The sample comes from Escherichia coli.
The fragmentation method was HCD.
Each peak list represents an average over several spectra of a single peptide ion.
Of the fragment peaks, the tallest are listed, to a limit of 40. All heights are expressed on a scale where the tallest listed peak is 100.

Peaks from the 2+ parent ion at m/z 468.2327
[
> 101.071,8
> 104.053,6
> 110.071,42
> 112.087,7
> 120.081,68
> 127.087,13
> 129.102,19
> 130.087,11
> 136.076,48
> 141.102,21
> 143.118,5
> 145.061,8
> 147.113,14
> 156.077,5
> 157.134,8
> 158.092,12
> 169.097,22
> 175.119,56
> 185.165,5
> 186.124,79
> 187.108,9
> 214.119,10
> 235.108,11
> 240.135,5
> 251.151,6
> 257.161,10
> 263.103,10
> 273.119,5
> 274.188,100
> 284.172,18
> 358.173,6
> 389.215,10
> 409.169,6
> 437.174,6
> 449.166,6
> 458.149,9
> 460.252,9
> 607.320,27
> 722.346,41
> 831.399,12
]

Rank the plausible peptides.
NVDFADVR - almost certain, 99%

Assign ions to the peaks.
mz,ion
112.087,imm(R-NH3)
120.081,imm(F)
158.092,y1-NH3
175.119,y1
186.124,a2
214.119,b2
235.108,internal DF-CO
257.161,y2-NH3
263.103,internal DF
274.188,y2
389.215,y3
449.166,internal DFAD
460.252,y4
607.320,y5
722.346,y6

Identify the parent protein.
Cell division protein FtsZ (ftsZ, P0A9A6), residues 207 to 214.

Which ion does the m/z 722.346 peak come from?
What appears at m/z 722.346 is y6, namely the last 6 residues (DFADVR), charge 1+.

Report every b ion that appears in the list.
b2.

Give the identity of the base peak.
What appears at m/z 274.188 is y2, namely the last 2 residues (VR), charge 1+.